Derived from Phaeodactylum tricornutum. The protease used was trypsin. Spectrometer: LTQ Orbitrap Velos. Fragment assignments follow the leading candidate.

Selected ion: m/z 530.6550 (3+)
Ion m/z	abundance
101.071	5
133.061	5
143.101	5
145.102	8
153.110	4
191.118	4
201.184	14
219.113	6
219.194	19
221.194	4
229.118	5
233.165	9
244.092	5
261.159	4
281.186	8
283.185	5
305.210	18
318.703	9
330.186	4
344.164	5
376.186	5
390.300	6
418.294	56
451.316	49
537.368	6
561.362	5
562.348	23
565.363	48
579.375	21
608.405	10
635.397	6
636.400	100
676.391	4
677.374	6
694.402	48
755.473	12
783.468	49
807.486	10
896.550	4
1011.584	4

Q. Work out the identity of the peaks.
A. {"101.071": "immonium Q", "191.118": "FA-CO internal", "219.113": "FA internal", "229.118": "LD internal", "233.165": "FL-CO internal", "244.092": "DQ internal", "261.159": "FL internal", "305.210": "intact tag", "376.186": "FLD internal", "390.300": "a1", "418.294": "b1", "451.316": "y1", "537.368": "a2", "561.362": "y2-H2O", "562.348": "y2-NH3", "565.363": "b2", "579.375": "y2", "608.405": "a3", "636.400": "b3", "676.391": "y3-H2O", "677.374": "y3-NH3", "694.402": "y3", "755.473": "a4", "783.468": "b4", "807.486": "y4", "896.550": "b5", "1011.584": "b6"}

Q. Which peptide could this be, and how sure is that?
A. (itraq8)-IFAFLDQK(itraq8)
Reliability: almost certain, 99%
Also possible: n/a

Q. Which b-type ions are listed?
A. b1, b2, b3, b4, b5 and b6.

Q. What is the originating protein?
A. Vacuolar protein sorting-associated protein 54 C-terminal domain-containing protein (PHATRDRAFT_50446, B7GE52), residues 909 to 916.

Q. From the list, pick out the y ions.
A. y1, y2, y3 and y4.

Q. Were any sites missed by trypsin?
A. Missed sites: 0.